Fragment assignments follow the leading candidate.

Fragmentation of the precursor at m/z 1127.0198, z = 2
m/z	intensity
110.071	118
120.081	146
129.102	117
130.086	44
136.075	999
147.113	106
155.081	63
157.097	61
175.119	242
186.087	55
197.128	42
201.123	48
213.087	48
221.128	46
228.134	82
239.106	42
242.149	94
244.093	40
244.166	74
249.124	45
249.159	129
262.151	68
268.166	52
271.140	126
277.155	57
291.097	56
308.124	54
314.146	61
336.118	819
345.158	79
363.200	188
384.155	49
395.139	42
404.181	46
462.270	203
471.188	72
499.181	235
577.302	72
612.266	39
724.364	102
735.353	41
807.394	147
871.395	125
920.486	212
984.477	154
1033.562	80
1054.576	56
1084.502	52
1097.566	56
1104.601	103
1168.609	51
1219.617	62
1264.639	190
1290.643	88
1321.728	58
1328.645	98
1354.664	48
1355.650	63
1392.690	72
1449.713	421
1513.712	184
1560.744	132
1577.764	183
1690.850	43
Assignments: 120.081 = imm F, 136.075 = imm Y, 175.119 = y1, 186.087 = internal QG, 201.123 = internal VT, 242.149 = internal IQ, 249.159 = internal YI-CO, 262.151 = y2, 277.155 = internal YI, 308.124 = a3, 314.146 = internal QGQ, 336.118 = b3, 345.158 = internal C[Carbamidomethyl]AI, 363.200 = y3, 384.155 = internal GYY, 462.270 = y4, 471.188 = a4, 499.181 = b4, 577.302 = y5, 612.266 = b5, 724.364 = y6, 807.394 = y7-CH4SO, 871.395 = y7, 920.486 = y8-CH4SO, 984.477 = y8, 1033.562 = y9-CH4SO, 1097.566 = y9, 1104.601 = y10-CH4SO, 1168.609 = y10, 1264.639 = y11-CH4SO, 1328.645 = y11, 1392.690 = y12-CH4SO, 1449.713 = y13-CH4SO, 1513.712 = y13, 1577.764 = y14-CH4SO, 1690.850 = y15-CH4SO
Possible identities:
1. DGYYIQGQC[Carbamidomethyl]AIIM[Oxidation]FDVTSR: secure, 99%
PTMs: carbamidomethylation on C9 and oxidation on M13; Calculated monoisotopic mass: 2252.0242 Da; Error: +0.4 ppm; Bonds covered: 15 of 18; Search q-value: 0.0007; Species: Spodoptera frugiperda; Observed mass: 2252.025 Da; Stretches of unproven order: D1-Y3, G7-Q8

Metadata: Species in the dataset: Spodoptera frugiperda and Trichoplusia ni. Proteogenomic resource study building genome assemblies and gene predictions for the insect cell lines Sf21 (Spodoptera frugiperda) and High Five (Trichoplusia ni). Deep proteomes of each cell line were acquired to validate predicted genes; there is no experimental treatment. Proteolytic enzyme: trypsin. The software merged each recognised isotope cluster into one peak at charge 1.